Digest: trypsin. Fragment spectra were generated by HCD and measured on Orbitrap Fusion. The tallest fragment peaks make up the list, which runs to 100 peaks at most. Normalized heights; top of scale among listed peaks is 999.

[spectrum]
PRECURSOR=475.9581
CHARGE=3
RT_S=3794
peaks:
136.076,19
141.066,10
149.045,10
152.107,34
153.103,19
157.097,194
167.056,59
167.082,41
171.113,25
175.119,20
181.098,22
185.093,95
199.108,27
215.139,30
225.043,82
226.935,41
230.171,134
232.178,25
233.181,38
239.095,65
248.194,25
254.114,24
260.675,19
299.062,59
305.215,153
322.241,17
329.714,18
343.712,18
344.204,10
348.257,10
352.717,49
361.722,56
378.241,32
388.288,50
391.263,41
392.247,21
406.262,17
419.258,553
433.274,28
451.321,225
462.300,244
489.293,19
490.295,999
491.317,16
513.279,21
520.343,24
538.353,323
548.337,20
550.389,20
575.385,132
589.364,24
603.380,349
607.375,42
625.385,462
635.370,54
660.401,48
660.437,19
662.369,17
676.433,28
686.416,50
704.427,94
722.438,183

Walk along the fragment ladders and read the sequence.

The uncharged mass of the precursor at m/z 475.9581 (3+) is 1424.852 Da.

From a start of water plus a proton (19.018), the y ions read from the C-terminal end:
y1 451.321: +432.303 = K(+304.21)
y2 538.353: +87.032 = S
y3 625.385: +87.032 = S
y4 722.438: +97.053 = P
Step from the last y ion to MH+: 703.42 = a gap, left open

The b ladder begins at 1.007 (a proton) and is read from the N-terminus:
b1 419.258: +418.251 = N with the terminal +304.21
b2 490.295: +71.037 = A
b3 603.380: +113.085 = L/I
b4 704.427: +101.047 = T

For the matched peptide, (+304.21)-NALTPSSK(+304.21), the calculated mass is 1424.848 Da. Caveat: nothing in these steps tells L from I.

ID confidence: 99%
Peak labels: 157.097: internal-PS-CO, 167.082: internal-PS-H2O, 171.113: internal-TP-CO, 181.098: internal-TP-H2O, 185.093: internal-PS, 199.108: internal-TP, 215.139: internal-LT, 260.675: y2-H2O(2+), 305.215: cleaved tag, 352.717: y4-H2O(2+), 361.722: y4(2+), 391.263: a1, 419.258: b1, 451.321: y1, 462.300: a2, 490.295: b2, 520.343: y2-H2O, 538.353: y2, 575.385: a3, 603.380: b3, 607.375: y3-H2O, 625.385: y3, 676.433: a4, 686.416: b4-H2O, 704.427: b4, 722.438: y4